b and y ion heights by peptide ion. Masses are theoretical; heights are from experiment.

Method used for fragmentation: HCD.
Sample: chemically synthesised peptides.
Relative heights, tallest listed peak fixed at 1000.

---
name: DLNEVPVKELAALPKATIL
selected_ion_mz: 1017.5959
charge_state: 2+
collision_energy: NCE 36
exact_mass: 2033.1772
mz: [229.118, 245.186, 343.161, 417.271, 472.204, 545.366, 571.272, 604.830, 634.403, 640.348, 642.419, 668.325, 732.463, 755.503, 826.540, 844.983, 895.507, 897.577, 1010.661, 1024.531, 1137.615, 1139.703]
intensity: [230, 60, 720, 10, 1000, 40, 150, 40, 10, 30, 370, 30, 30, 50, 20, 50, 30, 20, 20, 30, 20, 10]
label: ["b2", "y2", "b3", "y4", "b4", "y5", "b5", "b11^2", "y12^2", "b12^2", "y6", "b6", "y14^2", "y7", "y8", "b16^2", "b17^2", "y9", "y10", "b9", "b10", "y11"]

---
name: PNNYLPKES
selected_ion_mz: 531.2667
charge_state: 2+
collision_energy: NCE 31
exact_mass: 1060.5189
mz: [106.050, 212.103, 235.092, 326.146, 363.187, 414.224, 460.240, 478.745, 482.740, 489.209, 573.324, 602.293, 699.346, 736.388, 827.441, 850.430, 964.473]
intensity: [212, 424, 61, 252, 121, 30, 1000, 172, 20, 313, 212, 283, 61, 71, 30, 111, 141]
label: ["y1", "b2", "y2", "b3", "y3", "b7^2", "y4", "b8^2", "y8^2", "b4", "y5", "b5", "b6", "y6", "b7", "y7", "y8"]

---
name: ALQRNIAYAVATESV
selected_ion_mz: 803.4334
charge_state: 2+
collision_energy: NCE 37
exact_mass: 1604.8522
mz: [118.086, 185.128, 205.118, 313.187, 334.161, 384.230, 435.209, 465.761, 469.288, 501.280, 506.246, 550.814, 583.331, 696.415, 767.452, 930.516, 1001.553, 1100.621, 1171.658, 1272.706, 1401.749]
intensity: [150, 20, 320, 20, 50, 160, 30, 310, 90, 220, 10, 20, 120, 140, 510, 430, 1000, 320, 170, 30, 30]
label: ["y1", "b2", "y2", "b3", "y3", "b7^2", "y4", "b8^2", "b4", "b9^2", "y5", "b10^2", "b5", "b6", "b7", "b8", "b9", "b10", "b11", "b12", "b13"]

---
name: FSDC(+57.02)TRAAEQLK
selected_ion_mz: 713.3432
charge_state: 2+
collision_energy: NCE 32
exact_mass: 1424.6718
mz: [147.113, 235.108, 260.197, 350.135, 388.255, 455.198, 517.298, 519.719, 538.779, 583.748, 588.335, 596.293, 639.809, 659.372, 767.314, 815.473, 838.351, 909.388, 916.521, 1038.431, 1076.552, 1166.490, 1191.579, 1278.611, 1279.574]
intensity: [740, 170, 460, 40, 130, 50, 100, 170, 410, 310, 40, 210, 310, 80, 130, 50, 80, 240, 90, 990, 70, 1000, 130, 130, 520]
label: ["y1", "b2", "y2", "b3", "y3", "b8^2", "y4", "b9^2", "y9^2", "b10^2", "y5", "y10^2", "y11^2", "y6", "b6", "y7", "b7", "b8", "y8", "b9", "y9", "b10", "y10", "y11", "b11"]

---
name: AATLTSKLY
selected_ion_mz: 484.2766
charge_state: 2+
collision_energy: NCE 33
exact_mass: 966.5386
mz: [143.081, 182.081, 244.129, 295.165, 306.174, 357.213, 362.716, 423.260, 458.261, 510.292, 545.293, 611.340, 673.388, 724.424, 786.472, 825.472, 896.509]
intensity: [550, 610, 600, 180, 10, 60, 40, 310, 50, 350, 20, 1000, 30, 230, 80, 130, 20]
label: ["b2", "y1", "b3", "y2", "y5^2", "b4", "y6^2", "y3", "b5", "y4", "b6", "y5", "b7", "y6", "b8", "y7", "y8"]

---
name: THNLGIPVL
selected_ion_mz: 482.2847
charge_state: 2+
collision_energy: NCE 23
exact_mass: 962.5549
mz: [132.102, 231.170, 239.114, 318.677, 328.223, 367.203, 416.737, 466.241, 523.262, 636.346, 733.399, 832.468]
intensity: [160, 30, 20, 30, 550, 500, 60, 30, 80, 1000, 30, 240]
label: ["y1", "y2", "b2", "b6^2", "y3", "b7^2", "b8^2", "b4", "b5", "b6", "b7", "b8"]

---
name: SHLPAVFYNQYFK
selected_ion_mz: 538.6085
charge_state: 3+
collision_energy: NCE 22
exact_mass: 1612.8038
mz: [147.113, 225.098, 294.181, 303.174, 338.182, 350.177, 376.708, 431.708, 457.245, 458.240, 505.243, 506.272, 515.261, 579.291, 585.303, 605.341, 638.822, 660.822, 699.346, 752.409, 862.409, 915.472, 1009.478, 1157.574]
intensity: [80, 50, 80, 50, 240, 40, 140, 270, 80, 40, 430, 530, 10, 50, 110, 1000, 30, 50, 570, 470, 830, 50, 400, 20]
label: ["y1", "b2", "y2", "b6^2", "b3", "y5^2", "b7^2", "y6^2", "y3", "b8^2", "y7^2", "b5", "b9^2", "b10^2", "y4", "b6", "y10^2", "b11^2", "y5", "b7", "y6", "b8", "y7", "b10"]

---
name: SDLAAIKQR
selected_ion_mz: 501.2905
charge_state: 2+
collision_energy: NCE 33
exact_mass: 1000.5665
mz: [175.119, 203.066, 272.682, 303.178, 308.200, 316.150, 343.719, 387.187, 400.261, 431.272, 457.775, 458.225, 544.357, 615.394, 686.431, 799.515, 914.542]
intensity: [250, 260, 30, 130, 120, 390, 260, 130, 290, 360, 90, 70, 430, 990, 1000, 240, 40]
label: ["y1", "b2", "y4^2", "y2", "y5^2", "b3", "y6^2", "b4", "y7^2", "y3", "y8^2", "b5", "y4", "y5", "y6", "y7", "y8"]

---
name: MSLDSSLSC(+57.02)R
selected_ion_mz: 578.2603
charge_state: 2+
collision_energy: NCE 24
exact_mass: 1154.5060
mz: [175.119, 219.080, 332.164, 422.182, 447.191, 469.224, 512.740, 535.266, 622.298, 709.330, 824.357, 937.441, 1024.473]
intensity: [160, 510, 100, 130, 130, 250, 100, 100, 200, 240, 1000, 470, 580]
label: ["y1", "b2", "b3", "y3", "b4", "y8^2", "y9^2", "y4", "y5", "y6", "y7", "y8", "y9"]

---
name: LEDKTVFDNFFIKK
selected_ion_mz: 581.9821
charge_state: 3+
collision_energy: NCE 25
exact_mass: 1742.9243
mz: [147.113, 243.134, 275.208, 388.292, 398.739, 529.787, 535.360, 629.845, 682.429, 686.372, 693.893, 751.406, 796.472, 815.927, 911.499, 948.467]
intensity: [200, 600, 200, 100, 400, 200, 400, 100, 200, 200, 100, 1000, 100, 500, 100, 100]
label: ["y1", "b2", "y2", "y3", "y6^2", "y8^2", "y4", "y10^2", "y5", "b6", "y11^2", "y12^2", "y6", "y13^2", "y7", "b8"]